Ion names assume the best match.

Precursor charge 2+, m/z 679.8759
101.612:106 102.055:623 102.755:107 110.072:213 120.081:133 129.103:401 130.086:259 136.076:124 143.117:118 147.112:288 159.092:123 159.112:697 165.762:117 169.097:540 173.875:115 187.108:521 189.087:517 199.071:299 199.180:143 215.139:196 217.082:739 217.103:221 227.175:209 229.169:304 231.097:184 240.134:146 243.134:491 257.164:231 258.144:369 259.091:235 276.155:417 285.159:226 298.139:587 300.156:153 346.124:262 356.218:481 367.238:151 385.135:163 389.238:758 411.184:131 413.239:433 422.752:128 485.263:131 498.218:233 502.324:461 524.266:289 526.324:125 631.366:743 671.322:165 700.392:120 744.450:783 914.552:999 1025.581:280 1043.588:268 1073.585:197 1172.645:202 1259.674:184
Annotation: y1 +K (147.112); y2 +E (276.155); y3 +L (389.238); y4 +I (502.324); y5 +E (631.366); y6 +I (744.450); y8 +GL (914.552); y9 +Q[Deamidated] (1043.588); y10 +E (1172.645); y11 +S (1259.674); b2 +VS (187.108); y1-H2O (129.103); y1-NH3 (130.086); y2-H2O (258.144); y9-H2O (1025.581); b2-H2O (169.097); b3-H2O (298.139); a2 (159.112); internal SE-CO (189.087); internal SE-H2O (199.071); internal LI-CO (199.180); internal IE-CO (215.139); internal SE (217.082); internal LI (227.175); internal EQ[Deamidated]-CO (231.097); internal IE (243.134); internal EQ[Deamidated] (259.091); internal Q[Deamidated]GL (300.156); internal SEQ[Deamidated] (346.124); internal LIE (356.218); internal Q[Deamidated]GLI (413.239); internal EILE (485.263); immonium E (102.055)
Proposed peptide: VSEQ[Deamidated]GLIEILEK (very strong)
Molecular formula: C60H103N13O22; Monoisotopic mass: 1357.7341 Da; Matched intensity: 78%; Cleavages seen: 10 of 11; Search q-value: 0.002; Protein match: Programmed cell death protein 5 (Pdcd5, P56812); Protein's organism: Mus musculus; Precursor neutral mass: 1357.737 Da; Residues whose order the peaks leave open: G5-L6

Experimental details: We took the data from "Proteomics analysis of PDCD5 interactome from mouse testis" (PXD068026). The sample analysed here came from Mus musculus. Enzymatic digestion was performed using trypsin. The instrument was Q Exactive Plus. Where isotope peaks gave a fragment's charge, it was converted to its singly charged m/z.